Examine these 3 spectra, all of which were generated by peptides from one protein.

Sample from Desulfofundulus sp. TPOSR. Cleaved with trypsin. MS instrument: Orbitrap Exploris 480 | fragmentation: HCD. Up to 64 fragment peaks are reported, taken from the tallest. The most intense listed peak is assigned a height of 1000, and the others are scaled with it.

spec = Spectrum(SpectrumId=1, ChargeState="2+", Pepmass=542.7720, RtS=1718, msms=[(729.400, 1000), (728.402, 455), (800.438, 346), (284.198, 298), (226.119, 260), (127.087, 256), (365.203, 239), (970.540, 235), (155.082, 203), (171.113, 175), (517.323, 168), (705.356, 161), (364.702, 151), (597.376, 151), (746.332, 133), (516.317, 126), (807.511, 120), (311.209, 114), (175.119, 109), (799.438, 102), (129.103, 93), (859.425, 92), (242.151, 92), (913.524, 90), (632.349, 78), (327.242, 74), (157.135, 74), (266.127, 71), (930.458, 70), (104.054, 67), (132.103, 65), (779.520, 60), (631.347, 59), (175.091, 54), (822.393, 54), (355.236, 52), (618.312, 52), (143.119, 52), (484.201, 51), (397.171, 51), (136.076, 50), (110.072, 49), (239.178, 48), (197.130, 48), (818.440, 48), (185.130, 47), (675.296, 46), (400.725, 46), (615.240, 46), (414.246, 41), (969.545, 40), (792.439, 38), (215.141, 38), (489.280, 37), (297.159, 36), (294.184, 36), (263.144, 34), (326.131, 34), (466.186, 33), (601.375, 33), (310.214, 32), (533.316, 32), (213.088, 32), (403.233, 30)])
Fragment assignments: [(104.054, "imm M"), (110.072, "imm H"), (127.087, "a2"), (132.103, "y1"), (155.082, "b2"), (226.119, "b3"), (263.144, "y2"), (675.296, "y6"), (746.332, "y7"), (822.393, "b9"), (859.425, "y8"), (930.458, "y9")]
Candidate sequences:
  GPAIAGHMSML [confident]

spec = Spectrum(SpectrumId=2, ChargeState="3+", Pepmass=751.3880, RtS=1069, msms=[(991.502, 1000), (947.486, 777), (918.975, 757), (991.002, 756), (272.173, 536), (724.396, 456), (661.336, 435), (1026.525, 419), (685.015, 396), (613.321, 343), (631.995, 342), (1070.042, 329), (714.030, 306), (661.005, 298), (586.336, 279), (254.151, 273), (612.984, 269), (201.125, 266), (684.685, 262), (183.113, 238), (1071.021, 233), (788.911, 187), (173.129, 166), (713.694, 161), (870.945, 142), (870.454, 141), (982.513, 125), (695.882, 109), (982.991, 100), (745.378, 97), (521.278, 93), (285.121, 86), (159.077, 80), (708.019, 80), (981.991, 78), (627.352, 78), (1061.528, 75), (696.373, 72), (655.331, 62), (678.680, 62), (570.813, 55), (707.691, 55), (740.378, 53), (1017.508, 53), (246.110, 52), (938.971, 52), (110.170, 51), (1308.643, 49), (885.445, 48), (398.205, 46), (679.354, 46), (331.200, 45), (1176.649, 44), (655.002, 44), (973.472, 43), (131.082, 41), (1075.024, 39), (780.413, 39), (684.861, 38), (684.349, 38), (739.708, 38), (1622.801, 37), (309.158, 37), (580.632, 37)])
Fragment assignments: [(131.082, "internal SA-CO"), (159.077, "internal SA"), (173.129, "a2"), (183.113, "b2-H2O"), (201.125, "b2"), (246.110, "internal SAS"), (254.151, "b3-H2O"), (272.173, "y2"), (398.205, "b5-H2O"), (521.278, "y9++"), (570.813, "y10++"), (586.336, "y5"), (627.352, "y11++"), (661.005, "y18+++"), (661.336, "y18+++ iso1"), (684.349, "b13++"), (684.685, "y19+++"), (685.015, "y19+++ iso1"), (695.882, "y12++"), (713.694, "y20+++"), (714.030, "y20+++ iso1"), (724.396, "y13++"), (745.378, "precursor-H2O+++"), (780.413, "y14-NH3++"), (788.911, "y14++"), (870.454, "y15++"), (885.445, "y8"), (918.975, "y16++"), (938.971, "y17-NH3++"), (947.486, "y17++"), (981.991, "b19-H2O++"), (991.002, "b19++"), (991.502, "b19++ iso1"), (1017.508, "y19-H2O++"), (1026.525, "y19++"), (1061.528, "y20-NH3++"), (1070.042, "y20++")]
Candidate sequences:
  LSASGPYEGHLVRPSDGKEPR [confident]

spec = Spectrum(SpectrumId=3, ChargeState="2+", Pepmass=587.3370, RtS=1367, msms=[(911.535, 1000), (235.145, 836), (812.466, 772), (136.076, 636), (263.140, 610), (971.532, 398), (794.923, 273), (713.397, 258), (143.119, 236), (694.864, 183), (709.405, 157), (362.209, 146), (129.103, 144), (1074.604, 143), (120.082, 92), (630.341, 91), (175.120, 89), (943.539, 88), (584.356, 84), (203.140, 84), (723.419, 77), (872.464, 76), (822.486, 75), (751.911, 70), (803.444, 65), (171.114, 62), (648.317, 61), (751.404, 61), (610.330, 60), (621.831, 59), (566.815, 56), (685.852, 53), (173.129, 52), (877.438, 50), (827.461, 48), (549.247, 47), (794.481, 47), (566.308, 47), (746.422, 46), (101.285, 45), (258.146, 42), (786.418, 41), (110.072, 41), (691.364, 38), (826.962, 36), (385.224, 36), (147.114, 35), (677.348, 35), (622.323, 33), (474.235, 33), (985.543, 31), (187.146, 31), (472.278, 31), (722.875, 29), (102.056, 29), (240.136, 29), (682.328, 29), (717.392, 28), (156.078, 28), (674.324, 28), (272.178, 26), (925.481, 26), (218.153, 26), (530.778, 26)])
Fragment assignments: [(102.056, "imm E"), (136.076, "imm Y"), (203.140, "y2"), (235.145, "a2"), (263.140, "b2"), (362.209, "b3"), (385.224, "internal VER"), (584.356, "y6"), (713.397, "y7"), (746.422, "b6"), (786.418, "b7-NH3"), (803.444, "b7"), (812.466, "y8"), (911.535, "y9"), (943.539, "a9"), (971.532, "b9"), (1074.604, "y10")]
Candidate sequences:
  VYVVERGPAIA [confident]

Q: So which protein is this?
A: 4Fe-4S dicluster domain-containing protein (SAMN02745219_03545, A0A1M6MWH4, Desulfofundulus thermosubterraneus).

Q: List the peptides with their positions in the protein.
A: VYVVERGPAIA (34-44), GPAIAGHMSML (40-50), LSASGPYEGHLVRPSDGKEPR (224-244).

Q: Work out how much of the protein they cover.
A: 7% coverage, from 38 of 535 residues.